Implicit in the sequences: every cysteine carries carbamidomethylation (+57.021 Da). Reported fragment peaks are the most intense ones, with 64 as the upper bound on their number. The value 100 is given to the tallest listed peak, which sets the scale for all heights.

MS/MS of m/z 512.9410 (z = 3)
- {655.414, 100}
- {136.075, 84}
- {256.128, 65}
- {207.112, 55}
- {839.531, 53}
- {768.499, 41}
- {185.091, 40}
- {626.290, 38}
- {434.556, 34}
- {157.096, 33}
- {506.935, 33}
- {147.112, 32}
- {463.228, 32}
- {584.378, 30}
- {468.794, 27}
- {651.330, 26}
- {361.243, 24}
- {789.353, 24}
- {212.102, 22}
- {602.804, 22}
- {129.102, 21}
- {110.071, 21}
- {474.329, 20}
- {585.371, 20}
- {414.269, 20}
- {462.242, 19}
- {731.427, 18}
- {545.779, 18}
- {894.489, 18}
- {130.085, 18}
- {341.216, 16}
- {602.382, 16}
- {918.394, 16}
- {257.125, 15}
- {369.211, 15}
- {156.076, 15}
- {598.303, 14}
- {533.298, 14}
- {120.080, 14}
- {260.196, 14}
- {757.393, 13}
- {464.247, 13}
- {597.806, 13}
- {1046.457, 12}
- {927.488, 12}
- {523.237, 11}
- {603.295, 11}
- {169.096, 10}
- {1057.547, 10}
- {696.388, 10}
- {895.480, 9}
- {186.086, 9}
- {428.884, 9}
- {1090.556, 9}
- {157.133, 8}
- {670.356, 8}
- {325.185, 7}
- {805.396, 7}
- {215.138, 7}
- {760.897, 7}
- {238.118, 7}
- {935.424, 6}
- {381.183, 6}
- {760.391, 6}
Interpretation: QTIHYYEQITLK (90%)
Elemental formula: C71H109N17O21; Calculated monoisotopic mass: 1535.7984 Da; Precursor error: +1.8 ppm; Intensity explained: 42%; Backbone bonds with an ion: 9 of 11; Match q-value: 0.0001; Residues whose order the peaks leave open: Q1-I3
Interpreted peaks: imm(H) 110.071 | y1-H2O 129.102 | y1-NH3 130.085 | imm(Y) 136.075 | y1 147.112 | b2-H2O 212.102 | int(TI) 215.138 | y2 260.196 | b3-H2O 325.185 | y3 361.243 | b4-H2O 462.242 | b4-NH3 463.228 | y4 474.329 | prec-H2O+++ 506.935 | b8-H2O++ 523.237 | y5-H2O 584.378 | y9++ 597.806 | y9++ iso1 598.303 | y5 602.382 | b5-NH3 626.290 | y6 731.427 | b6-NH3 789.353 | y7 894.489 | b7-NH3 918.394 | b7 935.424 | b8-NH3 1046.457 | y8 1057.547
Looks chimeric with: SPAIAAVGPIK, 2+, precursor 512.31. Ions: b2 185.091 | b3 256.128 | b4 369.211 | y4 414.269 | y7 655.414 | y8 768.499 | y9 839.531

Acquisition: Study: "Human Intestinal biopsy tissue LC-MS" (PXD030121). Organism: Homo sapiens. Experimental condition: material: colon biopsy tissue; clinical group: severe ulcerative colitis; treatment: none (no infliximab history). Digestion of the proteins employed trypsin. These are HCD spectra acquired on Orbitrap Exploris 480.